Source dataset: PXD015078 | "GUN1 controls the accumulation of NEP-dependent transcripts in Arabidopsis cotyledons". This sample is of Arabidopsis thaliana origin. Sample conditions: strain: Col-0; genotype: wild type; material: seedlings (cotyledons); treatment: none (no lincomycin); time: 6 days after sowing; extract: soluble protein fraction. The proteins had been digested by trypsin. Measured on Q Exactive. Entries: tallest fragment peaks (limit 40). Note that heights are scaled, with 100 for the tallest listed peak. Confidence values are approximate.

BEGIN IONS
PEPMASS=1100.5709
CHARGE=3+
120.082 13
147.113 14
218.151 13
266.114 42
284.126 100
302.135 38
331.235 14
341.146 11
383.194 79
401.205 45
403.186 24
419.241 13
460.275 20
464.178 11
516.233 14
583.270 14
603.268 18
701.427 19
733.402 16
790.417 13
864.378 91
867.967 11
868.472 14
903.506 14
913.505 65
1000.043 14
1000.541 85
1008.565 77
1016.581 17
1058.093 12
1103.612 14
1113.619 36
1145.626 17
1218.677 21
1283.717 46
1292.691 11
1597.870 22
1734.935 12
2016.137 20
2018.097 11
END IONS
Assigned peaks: 147.113 [y1]; 218.151 [y2]; 331.235 [y3]; 460.275 [y4]; 701.427 [y6]; 913.505 [y8]; 1000.541 [y9]; 1113.619 [y10]; 1283.717 [y12]; 1597.870 [y15]; 1734.935 [y16]; 867.967 [y16++]; 2016.137 [y19]; 1008.565 [y19++]; 1058.093 [y20++]; 1218.677 [y23++]; 302.135 [b3]; 401.205 [b4]; 516.233 [b5]; 603.268 [b6]; 864.378 [b8]; 1000.043 [y19-NH3++]; 284.126 [b3-H2O]; 383.194 [b4-H2O]; 341.146 [int PDQ]; 403.186 [int STVD]; 419.241 [int PALH]; 464.178 [int DSNF]; 120.082 [immonium F]; 868.472 [y16++ 13C]
Candidate: [+42.0106]-ASTVDSNFFSSVPALHSNLGLLSPDQIELAK - almost certain, 99%
Modifications: acetylation on the N-terminus
Elemental formula: C147H231N37O49
Calculated monoisotopic mass: 3298.6721 Da
Intensity explained: 85%
Bonds covered: 18 of 30
Precursor neutral mass: 3298.691 Da